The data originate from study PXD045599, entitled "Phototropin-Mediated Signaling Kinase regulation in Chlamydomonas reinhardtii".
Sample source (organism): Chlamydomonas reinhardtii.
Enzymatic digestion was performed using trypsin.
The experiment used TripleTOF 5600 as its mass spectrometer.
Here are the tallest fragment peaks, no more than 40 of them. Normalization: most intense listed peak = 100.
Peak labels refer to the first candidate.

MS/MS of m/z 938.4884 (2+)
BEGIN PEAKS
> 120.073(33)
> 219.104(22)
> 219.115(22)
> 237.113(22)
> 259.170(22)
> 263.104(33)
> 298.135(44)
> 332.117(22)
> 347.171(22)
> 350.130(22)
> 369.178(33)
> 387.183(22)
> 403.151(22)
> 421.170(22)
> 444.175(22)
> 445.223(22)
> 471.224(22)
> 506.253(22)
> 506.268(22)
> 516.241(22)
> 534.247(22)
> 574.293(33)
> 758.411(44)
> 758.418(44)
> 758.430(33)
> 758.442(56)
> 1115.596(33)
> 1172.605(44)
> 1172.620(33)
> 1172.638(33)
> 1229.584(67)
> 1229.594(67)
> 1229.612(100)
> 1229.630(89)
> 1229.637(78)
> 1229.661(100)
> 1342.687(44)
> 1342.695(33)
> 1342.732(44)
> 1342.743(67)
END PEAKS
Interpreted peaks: 219.115: b2, 347.171: y3, 421.170: b4, 444.175: y4-NH3, 516.241: b5-H2O, 534.247: b5, 574.293: y5, 758.418: y7, 1172.605: y11, 1229.612: y12, 1342.695: y13
Possible sequences:
1. AFDSLIGGIEDALINGDR | 90%
Mods: none; Intensity explained: 25%; Cleavages seen: 8 of 17; Protein: Uncharacterized protein (CHLRE_06g285401v5, A0A2K3DPX1); Protein positions: 62-79; Organism: Chlamydomonas reinhardtii; Neutral mass: 1874.962 Da